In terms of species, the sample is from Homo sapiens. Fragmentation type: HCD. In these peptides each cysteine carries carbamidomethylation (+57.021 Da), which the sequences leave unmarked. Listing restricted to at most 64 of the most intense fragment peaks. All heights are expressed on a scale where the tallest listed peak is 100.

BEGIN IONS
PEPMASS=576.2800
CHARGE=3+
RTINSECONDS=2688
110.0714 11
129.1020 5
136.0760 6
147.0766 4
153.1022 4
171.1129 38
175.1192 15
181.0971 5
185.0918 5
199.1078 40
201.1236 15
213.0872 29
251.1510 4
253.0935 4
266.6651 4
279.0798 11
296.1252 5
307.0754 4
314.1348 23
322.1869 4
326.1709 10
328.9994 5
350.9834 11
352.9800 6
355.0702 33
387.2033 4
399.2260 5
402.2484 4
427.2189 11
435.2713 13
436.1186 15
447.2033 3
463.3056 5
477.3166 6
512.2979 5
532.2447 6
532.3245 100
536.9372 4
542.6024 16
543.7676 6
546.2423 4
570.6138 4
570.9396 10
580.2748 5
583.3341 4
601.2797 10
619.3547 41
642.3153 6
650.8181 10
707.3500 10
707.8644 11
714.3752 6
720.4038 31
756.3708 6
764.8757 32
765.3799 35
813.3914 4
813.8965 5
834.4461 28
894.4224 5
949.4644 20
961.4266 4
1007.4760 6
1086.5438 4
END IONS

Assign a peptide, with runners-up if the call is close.
  TPDLVDHDNTSPLFR (fairly confident)

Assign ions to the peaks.
110.0714	imm. H
171.1129	a2
175.1192	y1
181.0971	b2-H2O
185.0918	internal SP
199.1078	b2
213.0872	internal PD
253.0935	internal DH
266.6651	y4(2+)
296.1252	b3-H2O
314.1348	b3
322.1869	y2
326.1709	internal PDL
399.2260	a4
427.2189	b4
435.2713	y3
447.2033	b8(2+)
532.3245	y4
542.6024	y14(3+)
543.7676	y9(2+)
570.6138	prec-NH3(3+)
601.2797	y10(2+)
619.3547	y5
650.8181	y11(2+)
720.4038	y6
764.8757	y13(2+)
765.3799	y13(2+) isotope
813.3914	y14(2+)
813.8965	y14(2+) isotope
834.4461	y7
949.4644	y8